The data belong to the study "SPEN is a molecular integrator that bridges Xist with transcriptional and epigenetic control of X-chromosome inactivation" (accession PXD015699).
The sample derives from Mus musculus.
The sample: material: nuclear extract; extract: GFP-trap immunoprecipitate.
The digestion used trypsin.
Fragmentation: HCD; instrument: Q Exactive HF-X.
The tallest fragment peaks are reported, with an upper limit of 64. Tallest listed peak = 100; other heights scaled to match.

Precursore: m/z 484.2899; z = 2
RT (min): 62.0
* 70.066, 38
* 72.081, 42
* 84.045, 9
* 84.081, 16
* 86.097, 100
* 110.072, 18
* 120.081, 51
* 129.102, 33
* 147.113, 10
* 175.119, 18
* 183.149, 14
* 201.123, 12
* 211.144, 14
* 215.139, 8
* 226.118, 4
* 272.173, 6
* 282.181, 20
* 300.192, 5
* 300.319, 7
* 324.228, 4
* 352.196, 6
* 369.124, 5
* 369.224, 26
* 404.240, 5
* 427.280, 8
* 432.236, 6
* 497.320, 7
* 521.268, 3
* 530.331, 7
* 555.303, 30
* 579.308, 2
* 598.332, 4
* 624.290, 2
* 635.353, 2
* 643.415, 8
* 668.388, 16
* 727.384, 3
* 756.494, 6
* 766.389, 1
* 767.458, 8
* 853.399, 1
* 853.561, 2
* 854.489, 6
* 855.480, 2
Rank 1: LSVIWPPR (confidence 0.99)
Modified residues: none
Calculated mass: 966.5651 Da
Precursor error: +0.2 ppm
Intensity explained: 56%
Bonds covered: 7 of 7
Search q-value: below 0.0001
Protein match: MISP family member 3 (Misp3, A0A087WQ89)
Residues the ladder does not order: none
Peak labels:
* 70.066, 38 imm(P)
* 72.081, 42 imm(V)
* 84.045, 9 ?
* 84.081, 16 ?
* 86.097, 100 imm(L/I)
* 110.072, 18 ?
* 120.081, 51 ?
* 129.102, 33 ?
* 147.113, 10 ?
* 175.119, 18 y1+
* 183.149, 14 ?
* 201.123, 12 b2+
* 211.144, 14 ?
* 215.139, 8 ?
* 226.118, 4 ?
* 272.173, 6 y2+
* 282.181, 20 b3-H2O+
* 300.192, 5 b3+
* 300.319, 7 ?
* 324.228, 4 ?
* 352.196, 6 y3-NH3+
* 369.124, 5 ?
* 369.224, 26 y3+
* 404.240, 5 ?
* 427.280, 8 ?
* 432.236, 6 ?
* 497.320, 7 ?
* 521.268, 3 ?
* 530.331, 7 ?
* 555.303, 30 y4+
* 579.308, 2 ?
* 598.332, 4 ?
* 624.290, 2 ?
* 635.353, 2 ?
* 643.415, 8 ?
* 668.388, 16 y5+
* 727.384, 3 ?
* 756.494, 6 ?
* 766.389, 1 ?
* 767.458, 8 y6+
* 853.399, 1 ?
* 853.561, 2 ?
* 854.489, 6 y7+
* 855.480, 2 ?